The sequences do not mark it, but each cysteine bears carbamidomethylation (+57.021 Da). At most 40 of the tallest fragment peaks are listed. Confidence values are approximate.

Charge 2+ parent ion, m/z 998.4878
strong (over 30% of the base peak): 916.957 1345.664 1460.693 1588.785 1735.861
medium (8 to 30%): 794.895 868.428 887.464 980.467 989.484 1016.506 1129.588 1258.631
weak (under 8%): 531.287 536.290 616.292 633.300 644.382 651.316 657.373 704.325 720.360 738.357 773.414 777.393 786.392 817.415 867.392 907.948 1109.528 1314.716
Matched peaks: 1460.69 -> y12, 1735.86 -> y14, 1345.66 -> y11, 1588.79 -> y13, 916.96 -> y15++, 1129.59 -> y9, 989.48 -> parent-H2O++, 1016.51 -> y8, 794.90 -> y13++, 1258.63 -> y10, 887.46 -> y7, 980.47 -> b8, 868.43 -> y14++, 907.95 -> y15-H2O++, 651.32 -> b5, 867.39 -> b7, 536.29 -> b4, 644.38 -> y5, 1109.53 -> b9, 633.30 -> b5-H2O, 531.29 -> y4, 773.41 -> y6, 786.39 -> y13-NH3++, 738.36 -> b6, 704.33 -> int PFKDSE
ID: YPFKDSEIENELNELR
Confidence in the match: 0.99
Modifications: none
Elemental formula: C88H134N22O31
Calculated monoisotopic mass: 1994.9585 Da
Precursor mass error: +1.3 ppm
Backbone bonds with an ion: 12 of 15
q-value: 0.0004
Precursor neutral mass: 1994.961 Da
Stretches of unproven order: N13-R16

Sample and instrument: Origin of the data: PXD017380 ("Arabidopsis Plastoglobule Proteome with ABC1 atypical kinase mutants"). Origin (species): Arabidopsis thaliana. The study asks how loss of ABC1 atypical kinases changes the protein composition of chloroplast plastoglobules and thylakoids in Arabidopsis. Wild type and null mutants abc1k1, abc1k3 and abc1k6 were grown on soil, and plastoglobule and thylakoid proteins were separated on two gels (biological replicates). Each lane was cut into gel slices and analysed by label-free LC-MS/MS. Digest: trypsin. What were the spectra measured on? Q Exactive.